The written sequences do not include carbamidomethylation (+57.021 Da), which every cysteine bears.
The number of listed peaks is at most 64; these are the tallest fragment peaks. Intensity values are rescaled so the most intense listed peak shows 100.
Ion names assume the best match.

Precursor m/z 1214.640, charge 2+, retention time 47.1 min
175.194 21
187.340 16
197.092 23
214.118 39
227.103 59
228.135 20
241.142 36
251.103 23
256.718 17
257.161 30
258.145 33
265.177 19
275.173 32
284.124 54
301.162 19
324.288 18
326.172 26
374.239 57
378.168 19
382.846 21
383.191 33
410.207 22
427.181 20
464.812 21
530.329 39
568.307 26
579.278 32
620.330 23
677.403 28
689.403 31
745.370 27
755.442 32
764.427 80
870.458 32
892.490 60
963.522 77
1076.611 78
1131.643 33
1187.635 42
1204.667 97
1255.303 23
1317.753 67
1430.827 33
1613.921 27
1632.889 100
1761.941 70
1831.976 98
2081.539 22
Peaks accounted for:
ion	m/z
b2-NH3	197.092
b2	214.118
PE internal	227.103
VQ internal	228.135
y2-H2O	257.161
y2-NH3	258.145
y2	275.173
GPE internal	284.124
PEV internal	326.172
y3	374.239
VGPE internal	383.191
y5	530.329
b6-NH3	579.278
y6	677.403
y7	764.427
y8	892.490
y9	963.522
y10	1076.611
y11-NH3	1187.635
y11	1204.667
y12	1317.753
y13	1430.827
y15	1632.889
y16	1761.941
Peptide call: NVGPEVAESDLLQLAQSFGVVQK (very strong)
Formula: C107H174N28O36 | Intensity explained: 65% | Protein match: RRM domain-containing protein (LOC112291653, A0A7I4AN12) | Position in protein: 28-50 | Stretches of unproven order: N1-V2, G3-A7, S9-D10, G19-V20, Q22-K23

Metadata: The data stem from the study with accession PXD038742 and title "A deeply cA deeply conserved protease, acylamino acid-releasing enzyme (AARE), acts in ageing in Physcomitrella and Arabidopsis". Experimental condition: organism: Physcomitrella patens. Proteolysis: trypsin. Acquisition instrument: Q Exactive.